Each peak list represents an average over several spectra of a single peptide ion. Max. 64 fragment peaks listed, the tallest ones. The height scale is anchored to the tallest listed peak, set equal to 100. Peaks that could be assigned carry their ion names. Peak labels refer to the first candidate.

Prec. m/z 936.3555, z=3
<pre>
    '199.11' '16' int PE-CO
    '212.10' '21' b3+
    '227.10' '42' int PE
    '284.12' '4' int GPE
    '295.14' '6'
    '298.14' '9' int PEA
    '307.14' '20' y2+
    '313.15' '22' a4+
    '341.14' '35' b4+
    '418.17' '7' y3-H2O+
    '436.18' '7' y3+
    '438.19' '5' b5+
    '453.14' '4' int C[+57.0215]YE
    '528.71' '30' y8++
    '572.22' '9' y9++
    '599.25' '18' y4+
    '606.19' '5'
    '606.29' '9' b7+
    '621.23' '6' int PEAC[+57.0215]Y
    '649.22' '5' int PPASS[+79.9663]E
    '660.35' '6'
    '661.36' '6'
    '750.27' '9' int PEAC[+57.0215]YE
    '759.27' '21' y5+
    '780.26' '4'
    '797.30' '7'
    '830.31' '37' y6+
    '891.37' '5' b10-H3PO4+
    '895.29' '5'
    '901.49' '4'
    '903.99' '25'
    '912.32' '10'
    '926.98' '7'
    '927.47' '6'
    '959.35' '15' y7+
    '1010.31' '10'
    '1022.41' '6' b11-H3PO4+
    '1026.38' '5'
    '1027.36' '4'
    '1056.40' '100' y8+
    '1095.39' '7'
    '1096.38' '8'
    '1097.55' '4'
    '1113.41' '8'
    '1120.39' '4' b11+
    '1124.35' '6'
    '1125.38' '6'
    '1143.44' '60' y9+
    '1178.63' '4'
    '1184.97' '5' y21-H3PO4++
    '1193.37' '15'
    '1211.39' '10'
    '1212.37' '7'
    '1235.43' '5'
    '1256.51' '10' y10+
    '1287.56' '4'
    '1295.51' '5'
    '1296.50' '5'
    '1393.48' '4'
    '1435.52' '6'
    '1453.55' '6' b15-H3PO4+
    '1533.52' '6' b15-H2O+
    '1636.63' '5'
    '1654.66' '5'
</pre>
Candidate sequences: {"GGPEPPASS[+79.9663]EMDDNSLSPEAC[+57.0215]YEC[+57.0215]K": "tentative, 50%", "GGPEPPAS[+79.9663]SEMDDNSLSPEAC[+57.0215]YEC[+57.0215]K": "tentative, 45%"}
The site of the modification is ambiguous.
Protein: Fibrillin-1 (Fbn1, Q61554) | Protein positions: 2697-2721 | Taxon: Mus musculus

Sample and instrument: Sample organism: Mus musculus. The peptide ions were fragmented by HCD.